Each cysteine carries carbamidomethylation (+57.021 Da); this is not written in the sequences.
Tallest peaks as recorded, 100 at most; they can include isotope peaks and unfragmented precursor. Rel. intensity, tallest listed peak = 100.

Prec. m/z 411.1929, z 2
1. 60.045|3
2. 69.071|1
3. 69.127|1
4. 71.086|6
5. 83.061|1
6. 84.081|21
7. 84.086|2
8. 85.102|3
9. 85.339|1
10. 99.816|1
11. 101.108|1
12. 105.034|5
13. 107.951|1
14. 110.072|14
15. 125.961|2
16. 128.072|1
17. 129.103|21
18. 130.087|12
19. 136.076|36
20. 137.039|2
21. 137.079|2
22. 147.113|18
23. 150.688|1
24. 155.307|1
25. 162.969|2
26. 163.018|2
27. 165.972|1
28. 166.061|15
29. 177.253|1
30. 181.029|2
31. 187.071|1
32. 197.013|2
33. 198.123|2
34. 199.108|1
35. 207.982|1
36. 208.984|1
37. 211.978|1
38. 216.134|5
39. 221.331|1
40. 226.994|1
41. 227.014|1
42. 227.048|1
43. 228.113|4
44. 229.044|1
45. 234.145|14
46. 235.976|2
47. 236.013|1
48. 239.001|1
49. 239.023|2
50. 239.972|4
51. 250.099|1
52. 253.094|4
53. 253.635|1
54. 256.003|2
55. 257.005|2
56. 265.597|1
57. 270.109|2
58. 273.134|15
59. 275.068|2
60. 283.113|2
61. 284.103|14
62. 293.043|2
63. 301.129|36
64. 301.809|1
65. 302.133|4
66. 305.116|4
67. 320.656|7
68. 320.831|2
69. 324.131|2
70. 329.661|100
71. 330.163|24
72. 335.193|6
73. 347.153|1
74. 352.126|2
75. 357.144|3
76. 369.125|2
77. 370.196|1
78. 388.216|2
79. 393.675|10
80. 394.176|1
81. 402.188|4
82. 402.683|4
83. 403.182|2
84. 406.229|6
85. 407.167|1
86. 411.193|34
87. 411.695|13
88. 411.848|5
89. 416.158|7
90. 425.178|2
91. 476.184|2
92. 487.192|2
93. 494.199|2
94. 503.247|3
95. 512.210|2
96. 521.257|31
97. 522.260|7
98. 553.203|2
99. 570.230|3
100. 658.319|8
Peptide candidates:
* YHDATSK (0.99)
Elemental formula: C35H52N10O13
Share of listed intensity explained: 75%
Backbone bonds with an ion: 6 of 6
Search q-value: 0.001
Residues the ladder does not order: none
Peaks accounted for:
mz,ion
60.045,imm S
84.081,imm K-NH3
101.108,imm K
110.072,imm H
129.103,y1-H2O
130.087,y1-NH3
136.076,imm Y
137.079,imm Y isotope
147.113,y1
187.071,internal-DA
216.134,y2-H2O
234.145,y2
253.094,internal-HD
273.134,a2
301.129,b2
302.133,b2 isotope
320.656,y6-H2O++
324.131,internal-HDA
329.661,y6++
330.163,y6++ isotope
335.193,y3
388.216,y4-H2O
402.188,prec-H2O++
402.683,prec-NH3++
403.182,prec-NH3++ isotope
406.229,y4
411.193,prec++
411.695,prec++ isotope
416.158,b3
425.178,internal-HDAT
487.192,b4
503.247,y5-H2O
521.257,y5
522.260,y5 isotope
570.230,b5-H2O
658.319,y6

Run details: Sample source (organism): Arabidopsis thaliana. The study examines arginine methylation of the Arabidopsis silencing effector AGO1 and the PRMT enzymes responsible. An AGO1 protein band excised from SDS-PAGE was digested and analysed by LC-MS/MS to map symmetric and asymmetric arginine dimethylation sites. SDS-PAGE band excised, reduced (DTT), alkylated (iodoacetamide), in-gel trypsin digest; nanoLC C18 (Easy-nLC 1000) coupled to Q Exactive Plus, positive mode, DDA top10 HCD. Sample details: extract: in-gel trypsin digest. Cleaved with trypsin.